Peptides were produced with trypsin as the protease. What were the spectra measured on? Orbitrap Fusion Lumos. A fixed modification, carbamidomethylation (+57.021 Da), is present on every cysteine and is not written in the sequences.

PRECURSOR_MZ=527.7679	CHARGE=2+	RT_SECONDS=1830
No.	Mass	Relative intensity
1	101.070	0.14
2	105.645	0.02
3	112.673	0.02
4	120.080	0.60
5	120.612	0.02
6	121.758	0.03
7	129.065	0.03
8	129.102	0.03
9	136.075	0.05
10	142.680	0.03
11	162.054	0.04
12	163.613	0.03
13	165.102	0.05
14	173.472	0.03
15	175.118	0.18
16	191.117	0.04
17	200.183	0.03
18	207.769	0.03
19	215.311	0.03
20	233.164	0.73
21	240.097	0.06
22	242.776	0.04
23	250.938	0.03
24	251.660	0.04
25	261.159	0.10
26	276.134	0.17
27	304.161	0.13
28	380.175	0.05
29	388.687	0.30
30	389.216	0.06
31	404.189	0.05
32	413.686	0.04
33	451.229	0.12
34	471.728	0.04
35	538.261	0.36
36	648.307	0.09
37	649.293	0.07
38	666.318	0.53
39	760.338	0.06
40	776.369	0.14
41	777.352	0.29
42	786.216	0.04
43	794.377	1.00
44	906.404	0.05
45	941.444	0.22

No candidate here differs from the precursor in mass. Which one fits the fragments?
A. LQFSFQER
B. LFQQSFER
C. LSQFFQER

Selected: B, LFQQSFER. Ion matches (b and y): 5 for A, 9 for B and 3 for C.

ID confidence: confident, 99%
Peaks accounted for:
101.070	immonium Q
120.080	immonium F
175.118	y(1)
233.164	a(2)
261.159	b(2)
276.134	int(FQ)
304.161	y(2)
388.687	y(6)-18^2+
389.216	b(3)
404.189	int(FQQ)
451.229	y(3)
538.261	y(4)
648.307	y(5)-18
649.293	y(5)-17
666.318	y(5)
776.369	y(6)-18
777.352	y(6)-17
794.377	y(6)
941.444	y(7)